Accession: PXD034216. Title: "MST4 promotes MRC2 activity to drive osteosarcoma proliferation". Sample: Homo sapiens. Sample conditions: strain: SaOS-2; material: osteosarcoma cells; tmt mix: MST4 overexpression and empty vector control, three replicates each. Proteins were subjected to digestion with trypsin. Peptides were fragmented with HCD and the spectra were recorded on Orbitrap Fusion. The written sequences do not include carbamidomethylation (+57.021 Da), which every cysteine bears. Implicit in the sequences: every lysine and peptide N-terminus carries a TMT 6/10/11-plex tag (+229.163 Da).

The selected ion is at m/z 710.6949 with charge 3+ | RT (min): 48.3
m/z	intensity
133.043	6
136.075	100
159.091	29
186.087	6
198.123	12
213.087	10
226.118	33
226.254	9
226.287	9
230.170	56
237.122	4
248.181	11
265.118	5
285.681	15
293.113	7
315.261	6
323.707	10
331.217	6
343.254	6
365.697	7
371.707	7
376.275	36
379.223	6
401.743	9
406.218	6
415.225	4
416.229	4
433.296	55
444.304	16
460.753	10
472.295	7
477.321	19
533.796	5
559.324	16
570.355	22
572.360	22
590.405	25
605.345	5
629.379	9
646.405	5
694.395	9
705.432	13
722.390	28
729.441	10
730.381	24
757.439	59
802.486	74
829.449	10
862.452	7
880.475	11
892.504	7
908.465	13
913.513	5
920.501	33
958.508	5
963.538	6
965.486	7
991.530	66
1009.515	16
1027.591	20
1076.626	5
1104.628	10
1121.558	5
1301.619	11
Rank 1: IESYWTYEVCHGK
Posterior probability: 99%
Alternatives: none found
Molecular formula: C92[13C]8H146N20[15N]2O27S; Error: -1.4 ppm; Bond coverage: 11 of 12; Species: Homo sapiens; Observed mass: 2129.063 Da; Residues the ladder does not order: Y7-E8
Peaks accounted for:
133.043	6	Imm-C(cam)
136.075	100	Imm-Y
159.091	29	Imm-W
186.087	6	none
198.123	12	none
213.087	10	none
226.118	33	none
226.254	9	none
226.287	9	none
230.170	56	tag ion
237.122	4	none
248.181	11	none
265.118	5	none
285.681	15	y3++
293.113	7	none
315.261	6	a1
323.707	10	none
331.217	6	none
343.254	6	b1
365.697	7	y4++
371.707	7	none
376.275	36	y1
379.223	6	none
401.743	9	none
406.218	6	none
415.225	4	y5++
416.229	4	none
433.296	55	y2
444.304	16	a2
460.753	10	none
472.295	7	b2
477.321	19	none
533.796	5	none
559.324	16	b3
570.355	22	y3
572.360	22	none
590.405	25	none
605.345	5	none
629.379	9	none
646.405	5	none
694.395	9	a4
705.432	13	none
722.390	28	b4
729.441	10	none
730.381	24	y4
757.439	59	none
802.486	74	none
829.449	10	y5
862.452	7	none
880.475	11	a5
892.504	7	none
908.465	13	b5
913.513	5	none
920.501	33	none
958.508	5	none
963.538	6	none
965.486	7	none
991.530	66	none
1009.515	16	b6
1027.591	20	none
1076.626	5	none
1104.628	10	none
1121.558	5	y7
1301.619	11	b8